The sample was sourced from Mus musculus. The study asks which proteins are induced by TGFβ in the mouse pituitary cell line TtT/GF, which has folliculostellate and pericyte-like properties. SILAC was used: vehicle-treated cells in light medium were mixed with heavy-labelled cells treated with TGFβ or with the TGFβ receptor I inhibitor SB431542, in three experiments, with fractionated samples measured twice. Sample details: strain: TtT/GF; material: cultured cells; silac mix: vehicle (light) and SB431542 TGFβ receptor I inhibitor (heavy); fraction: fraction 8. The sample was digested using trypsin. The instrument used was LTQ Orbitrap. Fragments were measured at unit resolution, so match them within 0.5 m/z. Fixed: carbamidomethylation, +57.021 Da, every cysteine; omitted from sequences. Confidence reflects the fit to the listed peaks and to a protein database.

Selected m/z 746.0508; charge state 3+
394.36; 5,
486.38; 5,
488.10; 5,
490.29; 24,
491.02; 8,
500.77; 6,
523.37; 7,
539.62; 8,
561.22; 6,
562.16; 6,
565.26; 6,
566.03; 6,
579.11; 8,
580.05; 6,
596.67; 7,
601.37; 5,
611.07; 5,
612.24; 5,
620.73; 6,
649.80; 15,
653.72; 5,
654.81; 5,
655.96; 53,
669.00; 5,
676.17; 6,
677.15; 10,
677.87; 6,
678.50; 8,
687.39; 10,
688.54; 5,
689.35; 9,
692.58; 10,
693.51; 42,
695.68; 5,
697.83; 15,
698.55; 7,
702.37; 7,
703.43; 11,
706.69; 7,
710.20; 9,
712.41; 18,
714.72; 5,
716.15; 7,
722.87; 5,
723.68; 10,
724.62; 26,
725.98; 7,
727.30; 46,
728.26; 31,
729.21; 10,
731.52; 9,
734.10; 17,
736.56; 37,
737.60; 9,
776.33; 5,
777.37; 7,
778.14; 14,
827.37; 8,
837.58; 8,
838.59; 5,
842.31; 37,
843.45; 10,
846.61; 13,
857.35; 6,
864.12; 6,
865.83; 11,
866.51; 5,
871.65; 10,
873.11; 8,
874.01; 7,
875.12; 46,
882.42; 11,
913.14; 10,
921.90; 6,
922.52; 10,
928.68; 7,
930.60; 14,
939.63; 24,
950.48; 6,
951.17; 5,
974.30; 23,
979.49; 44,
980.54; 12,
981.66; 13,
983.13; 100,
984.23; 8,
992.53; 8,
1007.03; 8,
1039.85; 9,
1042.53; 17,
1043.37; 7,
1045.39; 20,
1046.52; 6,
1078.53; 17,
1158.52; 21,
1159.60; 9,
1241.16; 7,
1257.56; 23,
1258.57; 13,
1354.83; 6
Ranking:
  TGISEGHTVYIVHDGFEGLAK[Label:13C(6)]	high, 99%
Share of listed intensity explained: 54%; Bond coverage: 18 of 20; Source protein: ATP-dependent 6-phosphofructokinase, liver type (Pfkl, P12382); Neutral mass: 2235.131 Da; Order taken from the database: T8-V9, G15-F16
Interpreted peaks: 983.13 is y18^2+ | 655.96 is y18^3+ | 727.30 is y7 | 875.12 is y16^2+ | 979.49 is y9 | 693.51 is y19^3+ | 842.31 is y8 | 490.29 is y9^2+ | 939.63 is y17^2+ | 1257.56 is b12 | 1158.52 is b11 | 1045.39 is b10 | 712.41 is y20^3+ | 1042.53 is b20^2+ | 1078.53 is y10 | 697.83 is b13^2+ | 778.14 is y14^2+ | 846.61 is y15^2+ | 1258.57 is b12 isotope | 980.54 is y9 isotope | 882.42 is b9 | 865.83 is y16-H2O^2+ | 843.45 is y8 isotope | 1159.60 is b11 isotope | 1039.85 is y19^2+ | 539.62 is y10^2+ | 1007.03 is b19^2+ | 921.90 is b17^2+ | 950.48 is b18^2+ | 857.35 is b16^2+ | 677.87 is y12^2+ | 1046.52 is b10 isotope | 488.10 is b5